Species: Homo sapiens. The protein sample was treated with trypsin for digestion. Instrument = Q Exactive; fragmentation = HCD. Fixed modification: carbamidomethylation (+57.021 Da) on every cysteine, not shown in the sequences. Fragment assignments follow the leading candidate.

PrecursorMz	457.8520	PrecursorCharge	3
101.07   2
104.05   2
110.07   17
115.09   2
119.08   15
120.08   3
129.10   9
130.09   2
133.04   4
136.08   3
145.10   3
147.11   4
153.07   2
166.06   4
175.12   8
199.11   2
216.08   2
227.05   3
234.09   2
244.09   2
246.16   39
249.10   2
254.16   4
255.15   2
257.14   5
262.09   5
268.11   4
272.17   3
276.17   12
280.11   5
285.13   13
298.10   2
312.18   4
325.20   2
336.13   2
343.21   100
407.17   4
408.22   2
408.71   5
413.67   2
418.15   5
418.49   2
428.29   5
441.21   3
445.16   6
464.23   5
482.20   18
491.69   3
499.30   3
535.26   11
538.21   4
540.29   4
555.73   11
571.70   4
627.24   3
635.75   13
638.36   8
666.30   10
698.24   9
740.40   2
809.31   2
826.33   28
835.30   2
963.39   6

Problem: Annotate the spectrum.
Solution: 147.11 (y1 +K), 464.23 (y3 +CR[+0.9840]), 535.26 (y4 +A), 666.30 (y5 +M), 826.33 (y6 +C), 413.67 (y6^2), 963.39 (y7 +H), 482.20 (y7^2), 555.73 (y8^2 +F), 635.75 (y9^2 +C), 262.09 (b2 +TC), 129.10 (y1-18), 130.09 (y1-17), 809.31 (y6-17), 627.24 (y9-17^2), 234.09 (a2), 445.16 (internal CFH), 104.05 (imm. M), 110.07 (imm. H), 120.08 (imm. F), 133.04 (imm. C(cam))

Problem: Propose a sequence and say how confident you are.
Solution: TCFHCMACR[+0.9840]K
Certainty: 85%

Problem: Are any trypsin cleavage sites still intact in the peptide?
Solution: None present.